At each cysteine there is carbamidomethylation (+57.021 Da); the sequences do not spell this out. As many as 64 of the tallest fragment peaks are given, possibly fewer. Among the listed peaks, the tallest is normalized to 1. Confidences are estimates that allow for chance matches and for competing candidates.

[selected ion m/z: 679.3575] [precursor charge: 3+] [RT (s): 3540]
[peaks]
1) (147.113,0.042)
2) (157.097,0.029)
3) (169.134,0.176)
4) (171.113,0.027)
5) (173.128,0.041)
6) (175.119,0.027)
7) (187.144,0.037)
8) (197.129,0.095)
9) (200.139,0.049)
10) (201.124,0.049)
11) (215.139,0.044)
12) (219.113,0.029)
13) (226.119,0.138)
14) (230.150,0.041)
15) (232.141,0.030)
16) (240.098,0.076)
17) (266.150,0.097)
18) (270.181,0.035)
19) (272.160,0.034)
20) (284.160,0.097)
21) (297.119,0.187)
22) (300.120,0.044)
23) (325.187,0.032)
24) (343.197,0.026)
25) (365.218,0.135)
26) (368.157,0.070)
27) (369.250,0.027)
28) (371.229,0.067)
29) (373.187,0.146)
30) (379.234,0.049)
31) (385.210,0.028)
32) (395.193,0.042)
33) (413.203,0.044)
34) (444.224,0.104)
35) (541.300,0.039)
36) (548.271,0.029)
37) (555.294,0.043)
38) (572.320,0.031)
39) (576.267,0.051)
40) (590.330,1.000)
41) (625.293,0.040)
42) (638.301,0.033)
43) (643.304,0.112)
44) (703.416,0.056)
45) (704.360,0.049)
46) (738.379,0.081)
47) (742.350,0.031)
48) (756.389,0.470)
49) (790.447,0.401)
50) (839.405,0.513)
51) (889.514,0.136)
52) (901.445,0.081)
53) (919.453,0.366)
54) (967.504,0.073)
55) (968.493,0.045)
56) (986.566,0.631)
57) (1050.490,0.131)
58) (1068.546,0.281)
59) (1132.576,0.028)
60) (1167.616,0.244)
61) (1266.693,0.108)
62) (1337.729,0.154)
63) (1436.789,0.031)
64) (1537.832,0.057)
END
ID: GSAKPDSIYMPVSIPQFAK (very high)
Mods: none; Elemental formula: C93H146N22O27S; Matched intensity: 64%; Bonds covered: 10 of 18; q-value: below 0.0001; Measured neutral mass: 2035.051 Da; Order not fixed by the main ion series: G1-S7, P15-Q16, F17-A18
Explained peaks: 147.113 [y1], 169.134 [internal PV-CO], 197.129 [internal PV], 200.139 [y2-H2O], 201.124 [y2-NH3], 219.113 [internal FA], 226.119 [internal PQ], 266.150 [internal PVS-H2O], 284.160 [internal PVS], 300.120 [internal PDS], 365.218 [y3], 373.187 [internal PQF], 413.203 [internal PDSI], 444.224 [internal PQFA], 576.267 [internal PDSIY], 590.330 [y5], 625.293 [b7-H2O], 643.304 [b7], 703.416 [y6], 738.379 [b8-H2O], 756.389 [b8], 790.447 [y7], 889.514 [y8], 901.445 [b9-H2O], 919.453 [b9], 986.566 [y9], 1050.490 [b10]

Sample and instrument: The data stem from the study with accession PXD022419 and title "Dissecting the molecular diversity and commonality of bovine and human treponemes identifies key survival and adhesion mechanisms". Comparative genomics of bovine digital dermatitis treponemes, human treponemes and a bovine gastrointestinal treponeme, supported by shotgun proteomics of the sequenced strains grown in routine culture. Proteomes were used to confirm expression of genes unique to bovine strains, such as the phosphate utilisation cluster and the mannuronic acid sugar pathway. Sample conditions: organism: Treponema phagedenis; material: cell pellet. Peptides were produced with trypsin as the protease. Acquisition instrument: Q Exactive.